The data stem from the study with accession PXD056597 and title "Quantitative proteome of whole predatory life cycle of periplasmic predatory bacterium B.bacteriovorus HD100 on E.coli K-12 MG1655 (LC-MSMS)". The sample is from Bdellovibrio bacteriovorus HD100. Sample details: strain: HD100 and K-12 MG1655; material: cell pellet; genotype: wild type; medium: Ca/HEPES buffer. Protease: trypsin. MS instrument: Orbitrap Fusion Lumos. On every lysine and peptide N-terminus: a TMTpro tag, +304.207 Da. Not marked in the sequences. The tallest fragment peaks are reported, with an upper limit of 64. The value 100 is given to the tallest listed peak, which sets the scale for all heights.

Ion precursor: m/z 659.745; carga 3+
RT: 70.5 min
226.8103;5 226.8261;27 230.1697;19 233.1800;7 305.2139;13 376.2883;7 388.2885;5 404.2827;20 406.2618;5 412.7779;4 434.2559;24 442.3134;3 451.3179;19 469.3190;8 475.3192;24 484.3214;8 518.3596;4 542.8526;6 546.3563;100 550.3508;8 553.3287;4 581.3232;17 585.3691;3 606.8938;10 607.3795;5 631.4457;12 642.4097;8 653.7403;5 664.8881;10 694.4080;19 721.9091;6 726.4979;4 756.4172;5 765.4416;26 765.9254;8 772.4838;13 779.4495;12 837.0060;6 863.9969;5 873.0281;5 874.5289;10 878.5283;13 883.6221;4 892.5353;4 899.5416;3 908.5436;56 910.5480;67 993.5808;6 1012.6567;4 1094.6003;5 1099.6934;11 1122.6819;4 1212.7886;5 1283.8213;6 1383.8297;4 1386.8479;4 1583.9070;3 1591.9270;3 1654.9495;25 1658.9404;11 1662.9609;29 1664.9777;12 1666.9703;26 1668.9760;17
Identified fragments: 451.3179 [y1]; 883.6221 [y2]; 442.3134 [y2 2+]; 1012.6567 [y3]; 1099.6934 [y4]; 550.3508 [y4 2+]; 1212.7886 [y5]; 606.8938 [y5 2+]; 1283.8213 [y6]; 642.4097 [y6 2+]; 772.4838 [y8 2+]; 434.2559 [b1]; 581.3232 [b2]; 694.4080 [b3]; 765.4416 [b4]; 878.5283 [b5]; 1094.6003 [b7]; 406.2618 [a1]; 553.3287 [a2]; 653.7403 [p-H2O 3+]; 305.2139 [cleaved tag]
Best candidate: EFLALSEKK, probability 0.99
PTMs: only the fixed ones; Explained intensity: 27%; Backbone bonds with an ion: 8 of 8; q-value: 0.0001; Taxon: Bdellovibrio bacteriovorus; Observed mass: 1976.213 Da
Likely also present: SKIFEDNSLTIGHTPLVR [z=4] - 484.3214 [y4]; 585.3691 [y5]; 779.4495 [y7]; 892.5353 [y8]; 993.5808 [y9]